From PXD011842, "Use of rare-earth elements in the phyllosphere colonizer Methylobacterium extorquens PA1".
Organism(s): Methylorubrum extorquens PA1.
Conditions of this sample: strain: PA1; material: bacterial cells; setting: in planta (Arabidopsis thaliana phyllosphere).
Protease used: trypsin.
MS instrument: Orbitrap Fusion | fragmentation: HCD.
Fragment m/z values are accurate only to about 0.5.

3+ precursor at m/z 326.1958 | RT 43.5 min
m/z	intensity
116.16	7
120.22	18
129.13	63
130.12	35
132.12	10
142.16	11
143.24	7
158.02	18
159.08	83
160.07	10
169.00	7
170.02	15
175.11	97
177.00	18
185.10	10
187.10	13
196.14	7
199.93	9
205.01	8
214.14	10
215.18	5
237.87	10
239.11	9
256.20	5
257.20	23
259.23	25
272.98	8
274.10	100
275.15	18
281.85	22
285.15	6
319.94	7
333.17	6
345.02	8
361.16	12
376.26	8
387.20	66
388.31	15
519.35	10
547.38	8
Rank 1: AKGFWIVR [0.99]
Modified residues: none
Formula: C48H73N13O9
Monoisotopic mass: 975.5654 Da
Cleavages seen: 5 of 7
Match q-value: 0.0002
Measured neutral mass: 975.566 Da
Order not fixed by the main ion series: A1-K2, F4-W5
Peak assignments: y1 at 175.11 | y2 at 274.10 | y3 at 387.20 | y5++ at 361.16 | b2 at 199.93 | b3++ at 129.13 | y1-NH3 at 158.02 | y2-H2O at 256.20 | imm. W at 159.08 | y3 M+1 at 388.31